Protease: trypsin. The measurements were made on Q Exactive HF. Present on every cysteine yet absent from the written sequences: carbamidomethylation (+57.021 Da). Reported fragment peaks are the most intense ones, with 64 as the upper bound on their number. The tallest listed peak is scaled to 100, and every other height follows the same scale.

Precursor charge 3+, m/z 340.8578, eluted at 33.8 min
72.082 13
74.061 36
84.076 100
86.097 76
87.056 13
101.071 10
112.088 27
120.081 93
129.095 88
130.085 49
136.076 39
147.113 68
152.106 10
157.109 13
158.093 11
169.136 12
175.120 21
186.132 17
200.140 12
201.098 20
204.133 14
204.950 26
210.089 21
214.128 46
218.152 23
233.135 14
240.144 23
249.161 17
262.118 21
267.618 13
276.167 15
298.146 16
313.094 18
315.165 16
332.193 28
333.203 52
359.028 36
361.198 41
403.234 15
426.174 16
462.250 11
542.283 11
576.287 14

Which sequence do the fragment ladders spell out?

Precursor m/z = 340.8578, charge = 3+, neutral mass = 1019.552 Da.

From the C-terminus, the y series, with water plus one proton (19.018) as its origin:
y1 147.113: +128.095 = K
y2 218.152: +71.039 = A
y3 332.193: +114.041 = N
Step from the final y ion to the whole peptide (MH+): 688.37 = a gap, not read here

In the b series, reading runs from the N-terminus and begins at a proton (1.007):
b2 214.128: +213.121 = a gap that could be G + R, or N + V
b3 361.198: +147.070 = F
b4 462.250: +101.052 = T
b5 576.287: +114.037 = N

The complement of y 332.193 lies 113.09 from b 576.287: L/I

These singly charged ions give only part of the sequence: [gap 213.121]FTNLNAK. L is written for L/I.

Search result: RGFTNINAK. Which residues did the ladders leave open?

RG weighs 213.123, for the gap of 213.121.
Peptide mass: 1019.551 Da (calculated).

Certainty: firm
Assigned peaks: 74.061 [y(1)²⁺] | 86.097 [Imm-L/I] | 87.056 [Imm-N] | 112.088 [Imm-R-NH3] | 120.081 [Imm-F] | 130.085 [y(1)-NH3] | 147.113 [y(1)] | 186.132 [a(2)] | 200.140 [y(2)-H2O] | 214.128 [b(2)] | 218.152 [y(2)] | 315.165 [y(3)-NH3] | 332.193 [y(3)] | 333.203 [a(3)] | 361.198 [b(3)] | 462.250 [b(4)] | 542.283 [y(5)-NH3] | 576.287 [b(5)]